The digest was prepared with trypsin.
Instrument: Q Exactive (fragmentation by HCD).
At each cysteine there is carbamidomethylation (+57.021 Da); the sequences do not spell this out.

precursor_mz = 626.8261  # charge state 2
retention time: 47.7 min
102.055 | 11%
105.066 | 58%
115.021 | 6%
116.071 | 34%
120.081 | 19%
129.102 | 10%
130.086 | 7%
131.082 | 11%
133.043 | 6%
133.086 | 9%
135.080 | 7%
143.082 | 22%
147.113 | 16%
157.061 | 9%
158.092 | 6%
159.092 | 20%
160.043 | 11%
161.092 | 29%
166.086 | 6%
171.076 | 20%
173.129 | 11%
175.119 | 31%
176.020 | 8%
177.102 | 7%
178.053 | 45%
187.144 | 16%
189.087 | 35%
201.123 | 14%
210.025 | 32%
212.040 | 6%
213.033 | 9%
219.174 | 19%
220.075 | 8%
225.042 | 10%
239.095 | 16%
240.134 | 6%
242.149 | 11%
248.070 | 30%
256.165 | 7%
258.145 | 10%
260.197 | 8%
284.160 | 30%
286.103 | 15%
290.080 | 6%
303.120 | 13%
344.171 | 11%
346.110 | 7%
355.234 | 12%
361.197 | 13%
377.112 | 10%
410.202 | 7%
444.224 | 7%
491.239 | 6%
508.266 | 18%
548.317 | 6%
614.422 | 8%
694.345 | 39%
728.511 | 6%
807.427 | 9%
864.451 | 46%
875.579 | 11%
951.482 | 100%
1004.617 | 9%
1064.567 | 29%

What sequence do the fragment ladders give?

Precursor (2+) at m/z 626.8261: neutral mass 1251.638 Da.

y series, reading in from the C-terminus, initial value water plus a proton (19.018):
y1 175.119: +156.101 = R
y2 361.197: +186.078 = W
y3 508.266: +147.069 = F
y4 694.345: +186.079 = W
y5 807.427: +113.082 = L/I
y6 864.451: +57.024 = G
y7 951.482: +87.031 = S
y8 1064.567: +113.085 = L/I
Last y -> MH+ (whole peptide): 188.08 = a mass that would fit G + M, or S + T

That gives [188.08 Da]LSGLWFWR; these steps do not settle the rest. L = Leu or Ile.

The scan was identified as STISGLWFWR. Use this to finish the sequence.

188.08 Da is ST, whose residues add up to 188.080.
Its calculated mass is 1251.640 Da, and the precursor gives 1251.638.

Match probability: 99%
Fragment ions: 120.081 -> imm(F); 158.092 -> y1-NH3+; 159.092 -> imm(W); 161.092 -> a2+; 171.076 -> b2-H2O+; 173.129 -> int IS-CO; 175.119 -> y1+; 189.087 -> b2+; 201.123 -> int IS; 240.134 -> int ISG-H2O; 258.145 -> int ISG; 284.160 -> b3-H2O+; 344.171 -> y2-NH3+; 361.197 -> y2+; 444.224 -> int SGLW; 491.239 -> y3-NH3+; 508.266 -> y3+; 694.345 -> y4+; 807.427 -> y5+; 864.451 -> y6+; 951.482 -> y7+; 1064.567 -> y8+